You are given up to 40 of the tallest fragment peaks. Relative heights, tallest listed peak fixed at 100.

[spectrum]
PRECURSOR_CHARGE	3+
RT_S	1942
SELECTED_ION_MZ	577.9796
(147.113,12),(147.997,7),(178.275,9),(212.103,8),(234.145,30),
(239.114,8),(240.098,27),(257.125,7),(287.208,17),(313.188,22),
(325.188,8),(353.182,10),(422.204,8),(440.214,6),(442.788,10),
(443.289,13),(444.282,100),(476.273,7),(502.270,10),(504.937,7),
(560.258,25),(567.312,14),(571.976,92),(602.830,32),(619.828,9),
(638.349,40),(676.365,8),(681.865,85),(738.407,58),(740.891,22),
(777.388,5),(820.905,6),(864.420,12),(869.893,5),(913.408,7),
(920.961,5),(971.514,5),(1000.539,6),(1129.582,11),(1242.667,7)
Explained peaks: y(1) = 147.11, y(2) = 234.15, y(4) = 476.27, y(10)++ = 567.31, y(11)++ = 602.83, y(12)++ = 638.35, y(13)++ = 681.87, y(14)++ = 738.41, b(2) = 257.13, b(2)-H2O = 239.11, b(2)-NH3 = 240.10, b(3)-NH3 = 353.18, b(4)-NH3 = 440.21, b(12)-H2O++ = 619.83, b(14)-H2O++ = 740.89, precursor-H2O+++ = 571.98
What it could be:
#1 QQLSAATSRIAELESK - confident
PTMs: none | Theoretical neutral mass: 1730.9163 Da | Mass error: +0.4 ppm | Bonds covered: 8 of 15 | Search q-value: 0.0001 | Protein match: Centrosomal protein of 55 kDa (CEP55, Q53EZ4) | Location: 130-145 | Stretches of unproven order: T7-E12, L13-E14

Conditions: Species in the dataset: Homo sapiens and Mus musculus. Sample details: genotype: JMJD5 wild type. For digestion, trypsin was used. Run on Orbitrap Fusion Lumos, fragmented with HCD.